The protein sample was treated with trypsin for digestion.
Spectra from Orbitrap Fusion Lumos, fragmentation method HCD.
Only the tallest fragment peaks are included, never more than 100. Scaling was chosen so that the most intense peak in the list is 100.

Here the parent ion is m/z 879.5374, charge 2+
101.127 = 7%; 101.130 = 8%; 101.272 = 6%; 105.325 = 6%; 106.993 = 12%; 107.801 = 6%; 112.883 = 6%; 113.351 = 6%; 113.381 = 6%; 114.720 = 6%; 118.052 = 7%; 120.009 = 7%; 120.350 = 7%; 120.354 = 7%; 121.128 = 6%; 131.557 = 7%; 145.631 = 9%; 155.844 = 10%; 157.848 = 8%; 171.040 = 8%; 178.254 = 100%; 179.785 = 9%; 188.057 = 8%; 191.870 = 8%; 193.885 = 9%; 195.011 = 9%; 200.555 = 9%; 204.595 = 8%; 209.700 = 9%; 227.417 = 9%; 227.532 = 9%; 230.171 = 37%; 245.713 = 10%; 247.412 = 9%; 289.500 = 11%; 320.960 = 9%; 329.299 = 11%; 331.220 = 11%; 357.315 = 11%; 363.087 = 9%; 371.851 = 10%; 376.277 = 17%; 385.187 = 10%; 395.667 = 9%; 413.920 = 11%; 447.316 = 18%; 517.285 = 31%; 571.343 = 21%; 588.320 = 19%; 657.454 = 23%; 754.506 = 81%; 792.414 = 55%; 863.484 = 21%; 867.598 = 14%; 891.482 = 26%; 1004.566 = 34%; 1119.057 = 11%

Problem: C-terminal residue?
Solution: K = lysine.

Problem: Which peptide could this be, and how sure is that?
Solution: (tmt)-TADAFGVLPPIAK(tmt)
Estimated confidence: near certain

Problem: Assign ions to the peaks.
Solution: 230.171 tag ion, 331.220 b1, 376.277 y1, 447.316 y2, 517.285 b3, 588.320 b4, 657.454 y4, 754.506 y5, 792.414 b6, 863.484 a7, 867.598 y6, 891.482 b7, 1004.566 b8

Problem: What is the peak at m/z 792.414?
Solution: You are looking at b6 at m/z 792.414, which corresponds to the first 6 residues (TADAFG), charge 1+.